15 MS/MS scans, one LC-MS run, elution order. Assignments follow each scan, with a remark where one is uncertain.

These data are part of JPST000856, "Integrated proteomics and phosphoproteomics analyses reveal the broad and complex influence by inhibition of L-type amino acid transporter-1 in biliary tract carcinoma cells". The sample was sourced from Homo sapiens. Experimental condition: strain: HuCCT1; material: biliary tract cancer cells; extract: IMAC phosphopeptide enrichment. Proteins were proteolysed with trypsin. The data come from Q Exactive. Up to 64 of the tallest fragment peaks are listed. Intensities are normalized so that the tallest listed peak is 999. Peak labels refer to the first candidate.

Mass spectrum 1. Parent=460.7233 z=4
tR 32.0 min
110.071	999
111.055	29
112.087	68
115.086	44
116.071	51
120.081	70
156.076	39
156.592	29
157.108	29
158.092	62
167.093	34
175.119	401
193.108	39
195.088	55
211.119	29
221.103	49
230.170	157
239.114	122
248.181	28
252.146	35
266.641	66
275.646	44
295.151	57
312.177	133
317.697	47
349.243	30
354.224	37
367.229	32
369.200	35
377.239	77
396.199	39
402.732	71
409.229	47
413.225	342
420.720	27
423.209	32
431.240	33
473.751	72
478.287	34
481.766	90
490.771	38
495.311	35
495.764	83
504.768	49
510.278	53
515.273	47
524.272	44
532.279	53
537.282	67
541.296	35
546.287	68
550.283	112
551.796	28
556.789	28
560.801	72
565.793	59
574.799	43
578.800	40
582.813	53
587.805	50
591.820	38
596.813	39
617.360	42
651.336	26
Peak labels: 175.119 = y1; 312.177 = y2; 156.592 = y2++; 413.225 = y3; 550.283 = y4; 275.646 = y4++; 651.336 = y5; 377.239 = b1; 478.287 = b2; 317.697 = b3++; 157.108 = y1-H2O; 158.092 = y1-NH3; 295.151 = y2-NH3; 396.199 = y3-NH3; 266.641 = y4-H2O++; 617.360 = b3-NH3; 402.732 = b5-H3PO4++; 431.240 = b6-H3PO4++; 495.764 = b7-H3PO4++; 546.287 = b8-H3PO4++; 596.813 = b9-H3PO4++; 349.243 = a1; 211.119 = TH-CO internal; 221.103 = TH-H2O internal; 239.114 = TH internal; 110.071 = H immonium; 112.087 = R-NH3 immonium; 120.081 = F immonium; 230.170 = cleaved tag
Candidates:
1) (tmt)-FTRTS(ph)GETTHTHR (0.55)
2) (tmt)-FTRT(ph)SGETTHTHR (0.40)
Same sequence; the site is what is uncertain.

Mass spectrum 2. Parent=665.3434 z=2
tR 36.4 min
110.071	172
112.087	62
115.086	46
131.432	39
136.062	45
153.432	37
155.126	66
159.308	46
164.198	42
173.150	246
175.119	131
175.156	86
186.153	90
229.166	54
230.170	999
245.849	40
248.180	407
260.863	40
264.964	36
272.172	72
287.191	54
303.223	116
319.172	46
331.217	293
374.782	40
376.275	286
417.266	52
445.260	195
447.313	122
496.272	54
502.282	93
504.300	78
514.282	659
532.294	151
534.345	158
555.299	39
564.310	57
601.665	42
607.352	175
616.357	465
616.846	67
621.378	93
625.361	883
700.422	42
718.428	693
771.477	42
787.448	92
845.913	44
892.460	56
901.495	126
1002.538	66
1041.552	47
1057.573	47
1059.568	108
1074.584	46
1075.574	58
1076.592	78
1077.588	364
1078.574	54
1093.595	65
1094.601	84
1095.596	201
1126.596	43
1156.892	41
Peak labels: 376.275 = y1; 447.313 = y2; 534.345 = y3; 621.378 = y4; 718.428 = y5; 331.217 = b1; 445.260 = b2; 700.422 = y5-H2O; 787.448 = y6-H3PO4; 901.495 = y7-H3PO4; 514.282 = b3-H3PO4; 303.223 = a1; 417.266 = a2; 616.357 = p-H3PO4++; 230.170 = cleaved tag
Candidates:
1) (tmt)-TNS(ph)PSSAK(tmt) (0.98)
Modified residues: a TMT 6/10/11-plex tag on the N-terminus, phosphorylation on S3 and a TMT 6/10/11-plex tag on K8

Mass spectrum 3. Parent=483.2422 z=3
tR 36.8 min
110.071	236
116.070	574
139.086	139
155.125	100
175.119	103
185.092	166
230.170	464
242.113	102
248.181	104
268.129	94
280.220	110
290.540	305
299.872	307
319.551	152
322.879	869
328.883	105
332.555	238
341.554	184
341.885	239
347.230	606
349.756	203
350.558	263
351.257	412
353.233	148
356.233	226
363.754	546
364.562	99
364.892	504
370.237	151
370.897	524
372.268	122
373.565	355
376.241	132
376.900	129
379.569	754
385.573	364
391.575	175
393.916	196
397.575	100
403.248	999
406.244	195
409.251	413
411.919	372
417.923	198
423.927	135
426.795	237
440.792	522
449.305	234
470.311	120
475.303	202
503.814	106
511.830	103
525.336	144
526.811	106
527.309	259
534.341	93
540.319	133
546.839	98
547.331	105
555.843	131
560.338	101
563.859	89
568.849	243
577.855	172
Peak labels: 116.070 = y1; 372.268 = b2++; 449.305 = b4++; 185.092 = y2-H3PO4; 363.754 = b2-NH3++; 440.792 = b4-NH3++; 534.341 = b6-H3PO4++; 230.170 = cleaved tag
Candidates:
1) (tmt)-K(tmt)RPGS(ph)TS(ph)P (0.45)
2) (tmt)-K(tmt)RPGST(ph)S(ph)P (0.40)
Same sequence; the site is what is uncertain.

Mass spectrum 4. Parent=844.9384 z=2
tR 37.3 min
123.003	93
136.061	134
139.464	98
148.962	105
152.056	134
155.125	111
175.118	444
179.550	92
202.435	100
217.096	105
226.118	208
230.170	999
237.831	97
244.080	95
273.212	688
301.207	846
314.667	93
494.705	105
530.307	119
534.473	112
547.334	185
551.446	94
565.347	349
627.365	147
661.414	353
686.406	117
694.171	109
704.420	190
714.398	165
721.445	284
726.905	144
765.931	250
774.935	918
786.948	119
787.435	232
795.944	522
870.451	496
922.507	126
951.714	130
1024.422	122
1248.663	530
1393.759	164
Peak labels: 175.118 = y1; 721.445 = y6; 301.207 = b1; 627.365 = b4; 714.398 = b5; 704.420 = y6-NH3; 870.451 = b7-H3PO4; 273.212 = a1; 686.406 = a5; 795.944 = p-H3PO4++; 547.334 = PPPVR internal; 230.170 = cleaved tag
Candidates:
1) (tmt)-APQTSSS(ph)PPPVRR (0.85)
2) (tmt)-APQTSS(ph)SPPPVRR (0.05)
Same sequence; the site is what is uncertain.
Modified residues: a TMT 6/10/11-plex tag on the N-terminus and phosphorylation on S7

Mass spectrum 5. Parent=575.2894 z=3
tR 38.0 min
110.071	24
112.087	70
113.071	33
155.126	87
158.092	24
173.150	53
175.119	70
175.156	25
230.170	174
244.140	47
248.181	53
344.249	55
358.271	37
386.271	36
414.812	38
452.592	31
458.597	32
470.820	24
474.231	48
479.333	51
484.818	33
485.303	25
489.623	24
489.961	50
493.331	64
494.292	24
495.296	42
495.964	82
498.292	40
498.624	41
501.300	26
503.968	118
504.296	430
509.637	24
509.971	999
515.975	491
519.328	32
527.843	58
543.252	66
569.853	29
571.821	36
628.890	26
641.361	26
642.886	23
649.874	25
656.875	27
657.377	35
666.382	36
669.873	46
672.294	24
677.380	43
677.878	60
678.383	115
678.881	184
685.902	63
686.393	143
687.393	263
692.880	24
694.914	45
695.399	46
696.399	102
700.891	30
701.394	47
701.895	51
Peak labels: 175.119 = y1; 386.271 = b1; 493.331 = b4++; 158.092 = y1-NH3; 244.140 = y2-H3PO4; 474.231 = y4-H3PO4; 484.818 = b4-NH3++; 527.843 = b5-H3PO4++; 642.886 = b7-H3PO4++; 358.271 = a1; 112.087 = R-NH3 immonium; 230.170 = cleaved tag
Candidates:
1) (tmt)-RK(tmt)LES(ph)TES(ph)R (0.90)
Modified residues: a TMT 6/10/11-plex tag on the N-terminus, a TMT 6/10/11-plex tag on K2, phosphorylation on S5 and phosphorylation on S8

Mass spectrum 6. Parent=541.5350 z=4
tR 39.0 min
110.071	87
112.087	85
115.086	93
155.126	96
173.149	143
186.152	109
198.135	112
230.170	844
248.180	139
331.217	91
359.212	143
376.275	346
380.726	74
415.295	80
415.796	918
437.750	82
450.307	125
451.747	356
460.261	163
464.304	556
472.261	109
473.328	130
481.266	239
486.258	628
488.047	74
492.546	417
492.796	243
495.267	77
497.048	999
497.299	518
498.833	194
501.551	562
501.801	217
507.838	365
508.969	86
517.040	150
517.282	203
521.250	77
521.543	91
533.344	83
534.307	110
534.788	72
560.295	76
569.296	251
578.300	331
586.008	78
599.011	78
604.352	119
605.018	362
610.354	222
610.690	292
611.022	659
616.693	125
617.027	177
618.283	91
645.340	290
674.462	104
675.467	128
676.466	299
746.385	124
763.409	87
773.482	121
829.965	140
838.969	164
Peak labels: 376.275 = y1; 415.796 = y3++; 359.212 = b1; 460.261 = b2; 517.282 = b3; 645.340 = b4; 746.385 = b5; 451.747 = b6++; 450.307 = y4-H3PO4++; 498.833 = y5-H3PO4++; 486.258 = b7-H3PO4++; 534.788 = b8-H3PO4++; 618.283 = b9-H3PO4++; 331.217 = a1; 517.040 = p-H3PO4++++; 112.087 = R-NH3 immonium; 230.170 = cleaved tag
Candidates:
1) (tmt)-ETGQTRS(ph)PS(ph)PK(tmt)K(tmt) (0.99)
Modified residues: a TMT 6/10/11-plex tag on the N-terminus, phosphorylation on S7, phosphorylation on S9, a TMT 6/10/11-plex tag on K11 and a TMT 6/10/11-plex tag on K12

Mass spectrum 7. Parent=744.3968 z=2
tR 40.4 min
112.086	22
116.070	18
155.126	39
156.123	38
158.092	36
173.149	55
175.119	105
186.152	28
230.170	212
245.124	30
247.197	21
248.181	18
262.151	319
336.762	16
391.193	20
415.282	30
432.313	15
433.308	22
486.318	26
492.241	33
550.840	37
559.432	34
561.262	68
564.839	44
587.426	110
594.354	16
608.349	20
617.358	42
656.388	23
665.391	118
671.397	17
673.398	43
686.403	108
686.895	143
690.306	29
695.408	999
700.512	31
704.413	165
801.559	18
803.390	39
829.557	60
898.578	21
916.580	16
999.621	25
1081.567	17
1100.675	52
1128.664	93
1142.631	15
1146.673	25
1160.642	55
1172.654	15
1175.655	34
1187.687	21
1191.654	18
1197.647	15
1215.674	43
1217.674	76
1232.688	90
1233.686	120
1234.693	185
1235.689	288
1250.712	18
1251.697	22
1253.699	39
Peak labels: 175.119 = y1; 262.151 = y2; 391.193 = y3; 492.241 = y4; 587.426 = b1; 700.512 = b2; 829.557 = b3; 158.092 = y1-NH3; 245.124 = y2-NH3; 561.262 = y5-H3PO4; 690.306 = y6-H3PO4; 803.390 = y7-H3PO4; 898.578 = b4-H3PO4; 999.621 = b5-H3PO4; 1128.664 = b6-H3PO4; 564.839 = b6-H3PO4++; 608.349 = b7-H3PO4++; 559.432 = a1; 801.559 = a3; 695.408 = p-H3PO4++; 112.086 = R-NH3 immonium; 230.170 = cleaved tag
Candidates:
1) (tmt)-K(tmt)LES(ph)TESR (0.90)
2) (tmt)-K(tmt)LEST(ph)ESR (0.10)
Same sequence; the site is what is uncertain.
Modified residues: a TMT 6/10/11-plex tag on the N-terminus, a TMT 6/10/11-plex tag on K1 and phosphorylation on S4

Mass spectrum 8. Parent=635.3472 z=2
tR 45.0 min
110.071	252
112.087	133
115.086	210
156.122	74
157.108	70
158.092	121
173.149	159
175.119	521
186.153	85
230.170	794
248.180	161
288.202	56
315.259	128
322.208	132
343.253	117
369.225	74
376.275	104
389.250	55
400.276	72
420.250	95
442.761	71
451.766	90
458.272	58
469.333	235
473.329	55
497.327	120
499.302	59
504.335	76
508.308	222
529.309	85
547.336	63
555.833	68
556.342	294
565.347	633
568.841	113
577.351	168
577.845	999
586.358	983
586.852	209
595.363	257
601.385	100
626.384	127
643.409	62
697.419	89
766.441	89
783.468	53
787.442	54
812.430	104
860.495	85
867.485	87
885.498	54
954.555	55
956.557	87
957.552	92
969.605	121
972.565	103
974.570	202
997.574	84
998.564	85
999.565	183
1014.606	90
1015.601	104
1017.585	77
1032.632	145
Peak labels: 175.119 = y1; 288.202 = y2; 389.250 = y3; 343.253 = b1; 400.276 = b2; 643.409 = b4; 322.208 = b4++; 157.108 = y1-H2O; 158.092 = y1-NH3; 458.272 = y4-H3PO4; 529.309 = y5-H3PO4; 626.384 = b4-NH3; 697.419 = b5-NH3; 783.468 = b6-H3PO4; 442.761 = b7-H3PO4++; 499.302 = b8-H3PO4++; 315.259 = a1; 586.358 = p-H3PO4++; 112.087 = R-NH3 immonium; 230.170 = cleaved tag
Candidates:
1) (tmt)-LGSRAS(ph)TLR (0.95)
2) (tmt)-LGSRAST(ph)LR (0.05)
Same sequence; the site is what is uncertain.
Modified residues: a TMT 6/10/11-plex tag on the N-terminus and phosphorylation on S6

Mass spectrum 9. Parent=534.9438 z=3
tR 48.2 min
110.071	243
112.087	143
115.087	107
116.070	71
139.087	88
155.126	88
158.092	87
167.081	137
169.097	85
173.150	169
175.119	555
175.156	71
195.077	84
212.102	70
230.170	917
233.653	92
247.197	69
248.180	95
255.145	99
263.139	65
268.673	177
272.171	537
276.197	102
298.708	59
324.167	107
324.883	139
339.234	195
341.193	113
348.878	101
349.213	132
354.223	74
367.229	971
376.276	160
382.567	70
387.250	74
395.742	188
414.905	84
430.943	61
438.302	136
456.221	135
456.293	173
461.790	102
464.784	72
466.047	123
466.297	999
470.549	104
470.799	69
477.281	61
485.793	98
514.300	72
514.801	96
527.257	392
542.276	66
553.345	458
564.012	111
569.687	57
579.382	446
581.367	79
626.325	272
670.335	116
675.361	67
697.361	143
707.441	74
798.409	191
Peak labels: 175.119 = y1; 272.171 = y2; 367.229 = b1; 466.297 = b2; 233.653 = b2++; 579.382 = b3; 707.441 = b4; 354.223 = b4++; 158.092 = y1-NH3; 255.145 = y2-NH3; 341.193 = y3-H3PO4; 456.221 = y4-H3PO4; 527.257 = y5-H3PO4; 626.325 = y6-H3PO4; 697.361 = y7-H3PO4; 798.409 = y8-H3PO4; 395.742 = b5-H2O++; 339.234 = a1; 438.302 = a2; 110.071 = H immonium; 112.087 = R-NH3 immonium; 230.170 = cleaved tag
Candidates:
1) (tmt)-HVLQTAVADS(ph)PR (0.99)
Modified residues: a TMT 6/10/11-plex tag on the N-terminus and phosphorylation on S10

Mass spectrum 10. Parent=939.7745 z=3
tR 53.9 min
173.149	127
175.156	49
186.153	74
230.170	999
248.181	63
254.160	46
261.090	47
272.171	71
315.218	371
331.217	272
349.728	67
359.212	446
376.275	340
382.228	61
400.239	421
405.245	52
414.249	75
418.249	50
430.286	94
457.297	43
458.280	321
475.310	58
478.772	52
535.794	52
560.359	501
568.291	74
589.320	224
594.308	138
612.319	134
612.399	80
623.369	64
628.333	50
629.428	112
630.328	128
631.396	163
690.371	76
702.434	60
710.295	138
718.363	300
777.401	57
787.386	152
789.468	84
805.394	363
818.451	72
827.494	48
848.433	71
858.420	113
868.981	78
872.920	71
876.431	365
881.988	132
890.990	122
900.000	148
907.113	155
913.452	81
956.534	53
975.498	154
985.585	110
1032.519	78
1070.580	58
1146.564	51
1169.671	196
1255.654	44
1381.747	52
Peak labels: 376.275 = y1; 629.428 = y3; 315.218 = y3++; 359.212 = b1; 458.280 = b2; 589.320 = b3; 718.363 = b4; 805.394 = b5; 876.431 = b6; 975.498 = b7; 1032.519 = b8; 1146.564 = b9; 612.399 = y3-NH3; 349.728 = y4-H3PO4++; 827.494 = y5-H3PO4; 414.249 = y5-H3PO4++; 956.534 = y6-H3PO4; 478.772 = y6-H3PO4++; 1070.580 = y7-H3PO4; 535.794 = y7-H3PO4++; 1255.654 = y9-H3PO4; 628.333 = y9-H3PO4++; 872.920 = y15-H3PO4++; 787.386 = b5-H2O; 858.420 = b6-H2O; 331.217 = a1; 430.286 = a2; 690.371 = a4; 777.401 = a5; 848.433 = a6; 907.113 = p-H3PO4+++; 254.160 = PR internal; 261.090 = ME internal; 230.170 = cleaved tag
Candidates:
1) (tmt)-EVMESAVGNSSGSGQNEES(ph)PRK(tmt) (0.99)
Modified residues: a TMT 6/10/11-plex tag on the N-terminus, phosphorylation on S19 and a TMT 6/10/11-plex tag on K22

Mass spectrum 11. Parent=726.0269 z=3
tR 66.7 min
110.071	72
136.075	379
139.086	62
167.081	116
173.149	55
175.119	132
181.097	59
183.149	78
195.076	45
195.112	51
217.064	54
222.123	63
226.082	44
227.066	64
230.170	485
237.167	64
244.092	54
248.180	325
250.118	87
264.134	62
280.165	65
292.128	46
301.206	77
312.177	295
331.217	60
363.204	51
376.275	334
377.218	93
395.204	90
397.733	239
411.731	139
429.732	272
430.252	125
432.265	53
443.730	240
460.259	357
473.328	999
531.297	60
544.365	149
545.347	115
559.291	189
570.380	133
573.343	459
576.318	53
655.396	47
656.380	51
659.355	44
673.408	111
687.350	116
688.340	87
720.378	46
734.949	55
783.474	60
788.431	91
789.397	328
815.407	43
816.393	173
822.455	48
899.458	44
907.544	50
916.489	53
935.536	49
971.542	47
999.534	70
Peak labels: 376.275 = y1; 473.328 = y2; 237.167 = y2++; 544.365 = y3; 673.408 = y4; 788.431 = y5; 916.489 = y6; 331.217 = b1; 460.259 = b2; 573.343 = b3; 720.378 = b4; 655.396 = y4-H2O; 656.380 = y4-NH3; 899.458 = y6-NH3; 789.397 = b5-H3PO4; 999.534 = b7-H3PO4; 432.265 = a2; 545.347 = a3; 244.092 = QD internal; 264.134 = YQ-CO internal; 292.128 = YQ internal; 136.075 = Y immonium; 230.170 = cleaved tag
Candidates:
1) (tmt)-TEIM(ox)S(ph)PLYQDEAPK(tmt) (0.99)
Modified residues: a TMT 6/10/11-plex tag on the N-terminus, oxidation on M4, phosphorylation on S5 and a TMT 6/10/11-plex tag on K14

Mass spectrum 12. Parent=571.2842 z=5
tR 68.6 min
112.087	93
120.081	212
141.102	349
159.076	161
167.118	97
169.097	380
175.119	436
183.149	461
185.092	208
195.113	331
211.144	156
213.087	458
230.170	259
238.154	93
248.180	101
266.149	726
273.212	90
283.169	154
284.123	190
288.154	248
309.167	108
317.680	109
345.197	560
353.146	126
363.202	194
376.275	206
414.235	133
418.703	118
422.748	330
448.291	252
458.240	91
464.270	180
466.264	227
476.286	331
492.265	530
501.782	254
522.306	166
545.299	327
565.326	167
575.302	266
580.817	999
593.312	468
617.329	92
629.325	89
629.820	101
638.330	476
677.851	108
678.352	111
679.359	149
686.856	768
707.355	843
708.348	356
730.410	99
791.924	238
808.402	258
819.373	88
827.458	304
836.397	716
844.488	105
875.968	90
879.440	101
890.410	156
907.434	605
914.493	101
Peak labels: 175.119 = y1; 565.326 = y4; 283.169 = y4++; 345.197 = b1; 492.265 = b2; 593.312 = b3; 707.355 = b4; 836.397 = b5; 907.434 = b6; 317.680 = y5-H3PO4++; 844.488 = y7-H3PO4; 422.748 = y7-H3PO4++; 466.264 = y8-H3PO4++; 501.782 = y9-H3PO4++; 545.299 = y10-H3PO4++; 580.817 = y11-H3PO4++; 638.330 = y12-H3PO4++; 686.856 = y13-H3PO4++; 791.924 = y15-H3PO4++; 875.968 = y17-H3PO4++; 575.302 = b3-H2O; 819.373 = b5-NH3; 890.410 = b6-NH3; 464.270 = a2; 679.359 = a4; 808.402 = a5; 879.440 = a6; 141.102 = AP-CO internal; 159.076 = AS internal; 167.118 = PP-CO internal; 169.097 = AP internal; 183.149 = PL-CO internal; 185.092 = SP internal; 195.113 = PP internal; 211.144 = PL internal; 213.087 = PD internal; 266.149 = APP internal; 284.123 = PDA internal; 363.202 = PPAP internal; 476.286 = PPAPL internal; 112.087 = R-NH3 immonium; 120.081 = F immonium; 230.170 = cleaved tag
Candidates:
1) (tmt)-DFTNEAPPAPLPDASASPLS(ph)PHRR (0.98)
Modified residues: a TMT 6/10/11-plex tag on the N-terminus and phosphorylation on S20

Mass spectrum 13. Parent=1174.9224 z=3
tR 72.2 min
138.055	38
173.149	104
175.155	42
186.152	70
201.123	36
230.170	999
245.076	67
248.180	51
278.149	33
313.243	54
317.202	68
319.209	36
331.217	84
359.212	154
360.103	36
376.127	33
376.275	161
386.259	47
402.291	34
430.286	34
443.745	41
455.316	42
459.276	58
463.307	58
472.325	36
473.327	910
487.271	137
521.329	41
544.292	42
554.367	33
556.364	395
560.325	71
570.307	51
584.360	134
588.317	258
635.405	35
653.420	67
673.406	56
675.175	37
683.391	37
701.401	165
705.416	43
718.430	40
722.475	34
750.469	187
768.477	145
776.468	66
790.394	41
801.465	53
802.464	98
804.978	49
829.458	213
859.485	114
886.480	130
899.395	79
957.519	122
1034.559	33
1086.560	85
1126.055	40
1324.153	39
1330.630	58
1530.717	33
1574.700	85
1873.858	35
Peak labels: 376.275 = y1; 473.327 = y2; 359.212 = b1; 487.271 = b2; 588.317 = b3; 701.401 = b4; 829.458 = b5; 886.480 = b6; 957.519 = b7; 1086.560 = b8; 1330.630 = b10; 1574.700 = b12; 1873.858 = b15; 455.316 = y2-H2O; 556.364 = y3-H3PO4; 653.420 = y4-H3PO4; 750.469 = y5-H3PO4; 554.367 = y6-H3PO4++; 776.468 = y10-H3PO4++; 804.978 = y11-H3PO4++; 570.307 = b3-H2O; 683.391 = b4-H2O; 331.217 = a1; 459.276 = a2; 560.325 = a3; 673.406 = a4; 801.465 = a5; 245.076 = ED internal; 360.103 = DED internal; 376.127 = PPT(ph) internal; 521.329 = YK(tmt) internal; 705.416 = PSYK(tmt) internal; 802.464 = PPSYK(tmt) internal; 230.170 = cleaved tag
Candidates:
1) (tmt)-EQTLQGAEEDEDLEGPPSYK(tmt)PPT(ph)PK(tmt) (0.98)
Modified residues: a TMT 6/10/11-plex tag on the N-terminus, a TMT 6/10/11-plex tag on K20, phosphorylation on T23 and a TMT 6/10/11-plex tag on K25

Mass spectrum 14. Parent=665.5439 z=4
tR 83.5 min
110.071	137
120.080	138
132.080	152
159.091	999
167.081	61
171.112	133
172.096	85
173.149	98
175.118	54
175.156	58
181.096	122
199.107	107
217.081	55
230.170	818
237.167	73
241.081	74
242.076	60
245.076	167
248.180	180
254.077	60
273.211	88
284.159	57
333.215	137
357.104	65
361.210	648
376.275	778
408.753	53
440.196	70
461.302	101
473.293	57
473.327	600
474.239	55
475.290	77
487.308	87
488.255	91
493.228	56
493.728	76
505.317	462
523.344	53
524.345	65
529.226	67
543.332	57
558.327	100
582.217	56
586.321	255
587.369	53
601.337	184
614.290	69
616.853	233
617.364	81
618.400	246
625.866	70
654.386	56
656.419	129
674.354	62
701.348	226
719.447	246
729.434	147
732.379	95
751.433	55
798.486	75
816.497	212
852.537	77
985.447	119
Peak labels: 376.275 = y1; 505.317 = y2; 618.400 = y3; 719.447 = y4; 816.497 = y5; 408.753 = y5++; 361.210 = b1; 586.321 = b3; 701.348 = b4; 487.308 = y2-H2O; 798.486 = y5-H2O; 333.215 = a1; 558.327 = a3; 171.112 = PT-CO internal; 181.096 = PT-H2O internal; 199.107 = PT internal; 217.081 = DE-CO internal; 245.076 = DE internal; 159.091 = W immonium; 230.170 = cleaved tag
Candidates:
1) (tmt)-MPQDGS(ph)DDEDEEWPTLEK(tmt) (0.90)
Modified residues: a TMT 6/10/11-plex tag on the N-terminus, phosphorylation on S6 and a TMT 6/10/11-plex tag on K18

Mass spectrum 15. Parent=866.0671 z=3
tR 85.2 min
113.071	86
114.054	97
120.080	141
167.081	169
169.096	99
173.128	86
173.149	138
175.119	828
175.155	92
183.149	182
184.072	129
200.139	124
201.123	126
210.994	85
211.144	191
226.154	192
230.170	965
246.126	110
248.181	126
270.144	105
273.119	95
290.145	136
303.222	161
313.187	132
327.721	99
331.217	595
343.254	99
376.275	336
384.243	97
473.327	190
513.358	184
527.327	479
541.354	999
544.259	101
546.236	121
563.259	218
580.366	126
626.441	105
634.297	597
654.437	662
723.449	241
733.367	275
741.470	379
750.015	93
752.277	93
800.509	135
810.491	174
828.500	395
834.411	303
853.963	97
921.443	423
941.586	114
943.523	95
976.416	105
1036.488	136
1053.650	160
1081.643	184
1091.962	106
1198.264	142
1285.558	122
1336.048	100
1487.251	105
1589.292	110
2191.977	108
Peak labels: 175.119 = y1; 290.145 = y2; 563.259 = y4; 634.297 = y5; 733.367 = y6; 834.411 = y7; 921.443 = y8; 331.217 = b1; 541.354 = b3; 654.437 = b4; 741.470 = b5; 828.500 = b6; 941.586 = b7; 273.119 = y2-NH3; 546.236 = y4-NH3; 810.491 = b6-H2O; 1081.643 = b9-H3PO4; 303.222 = a1; 513.358 = a3; 626.441 = a4; 800.509 = a6; 173.128 = LS-CO internal; 183.149 = PL-CO internal; 201.123 = LS internal; 211.144 = PL internal; 230.170 = cleaved tag
Candidates:
1) (tmt)-TPLLSSLS(ph)ATS(ph)NNSTVAC(cam)IDR (0.55)
2) (tmt)-TPLLSSLS(ph)AT(ph)SNNSTVAC(cam)IDR (0.35)
3) (tmt)-TPLLSSLSAT(ph)S(ph)NNSTVAC(cam)IDR (0.10)
Same sequence; the site is what is uncertain.